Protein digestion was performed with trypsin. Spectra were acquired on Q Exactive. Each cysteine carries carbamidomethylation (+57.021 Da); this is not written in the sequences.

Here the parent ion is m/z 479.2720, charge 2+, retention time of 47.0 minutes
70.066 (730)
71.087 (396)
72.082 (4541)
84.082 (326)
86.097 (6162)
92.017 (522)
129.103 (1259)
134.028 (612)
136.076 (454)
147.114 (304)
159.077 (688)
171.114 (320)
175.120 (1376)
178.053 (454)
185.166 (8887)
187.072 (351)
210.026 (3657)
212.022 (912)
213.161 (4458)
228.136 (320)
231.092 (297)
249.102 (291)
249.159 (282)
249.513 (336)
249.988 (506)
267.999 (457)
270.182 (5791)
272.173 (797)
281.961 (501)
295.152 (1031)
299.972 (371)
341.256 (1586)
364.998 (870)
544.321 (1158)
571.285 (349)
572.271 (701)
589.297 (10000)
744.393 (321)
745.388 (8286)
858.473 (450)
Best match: VIGVPTSER (0.99)
Calculated mass: 956.5291 Da | Precursor mass error: +0.4 ppm | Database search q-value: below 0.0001 | Measured neutral mass: 956.529 Da | Residues whose order the peaks leave open: P5-E8
Assigned peaks:
70.066 (730) [imm(P)]
71.087 (396) [n/a]
72.082 (4541) [imm(V)]
84.082 (326) [n/a]
86.097 (6162) [imm(L/I)]
92.017 (522) [n/a]
129.103 (1259) [n/a]
134.028 (612) [n/a]
136.076 (454) [n/a]
147.114 (304) [n/a]
159.077 (688) [n/a]
171.114 (320) [int. IG]
175.120 (1376) [y1]
178.053 (454) [n/a]
185.166 (8887) [a2]
187.072 (351) [n/a]
210.026 (3657) [n/a]
212.022 (912) [n/a]
213.161 (4458) [b2]
228.136 (320) [n/a]
231.092 (297) [n/a]
249.102 (291) [n/a]
249.159 (282) [n/a]
249.513 (336) [n/a]
249.988 (506) [n/a]
267.999 (457) [n/a]
270.182 (5791) [b3]
272.173 (797) [n/a]
281.961 (501) [n/a]
295.152 (1031) [y5(2+)]
299.972 (371) [n/a]
341.256 (1586) [n/a]
364.998 (870) [n/a]
544.321 (1158) [n/a]
571.285 (349) [y5-H2O]
572.271 (701) [y5-NH3]
589.297 (10000) [y5]
744.393 (321) [n/a]
745.388 (8286) [y7]
858.473 (450) [y8]